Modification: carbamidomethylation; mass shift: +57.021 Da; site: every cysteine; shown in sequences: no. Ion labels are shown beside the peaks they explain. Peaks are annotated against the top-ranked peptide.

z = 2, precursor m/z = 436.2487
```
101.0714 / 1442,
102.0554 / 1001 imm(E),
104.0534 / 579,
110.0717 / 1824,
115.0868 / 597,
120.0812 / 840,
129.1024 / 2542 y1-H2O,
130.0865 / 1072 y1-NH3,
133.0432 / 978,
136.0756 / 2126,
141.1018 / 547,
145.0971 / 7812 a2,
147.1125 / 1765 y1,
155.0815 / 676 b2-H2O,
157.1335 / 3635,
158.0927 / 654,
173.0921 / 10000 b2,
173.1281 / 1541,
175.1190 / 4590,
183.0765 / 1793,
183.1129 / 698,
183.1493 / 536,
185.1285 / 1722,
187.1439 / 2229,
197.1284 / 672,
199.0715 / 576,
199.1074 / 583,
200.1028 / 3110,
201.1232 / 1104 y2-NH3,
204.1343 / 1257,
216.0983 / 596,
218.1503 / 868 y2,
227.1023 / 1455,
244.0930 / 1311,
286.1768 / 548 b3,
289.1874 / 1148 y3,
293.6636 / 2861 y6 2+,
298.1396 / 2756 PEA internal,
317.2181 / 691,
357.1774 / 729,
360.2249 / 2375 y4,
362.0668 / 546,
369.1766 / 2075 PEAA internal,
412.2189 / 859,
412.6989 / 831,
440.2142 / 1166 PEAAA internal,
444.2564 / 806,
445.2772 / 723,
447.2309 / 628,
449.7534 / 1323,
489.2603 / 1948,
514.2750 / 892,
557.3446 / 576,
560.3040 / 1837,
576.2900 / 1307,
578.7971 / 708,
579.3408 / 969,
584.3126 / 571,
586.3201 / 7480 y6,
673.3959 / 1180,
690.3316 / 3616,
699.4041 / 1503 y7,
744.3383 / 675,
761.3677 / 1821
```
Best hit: TALPEAAAK [99%]
Modified residues: none
Elemental formula: C38H66N10O13
Monoisotopic mass: 870.4811 Da
Precursor mass error: +2.0 ppm
Explained intensity: 45%
Protein match: Choline transporter-like protein (CHLRE_01g021500v5, A0A2K3E635)
Residues: 791-799
Measured neutral mass: 870.483 Da

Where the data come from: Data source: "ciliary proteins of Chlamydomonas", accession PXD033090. The analysed material came from Chlamydomonas reinhardtii. Sample details: strain: 21gr (CC-1690, mt+); genotype: wild type; material: cilia. Protein digestion was performed with trypsin. The peptide ions were fragmented by HCD; the mass spectrometer was Q Exactive HF.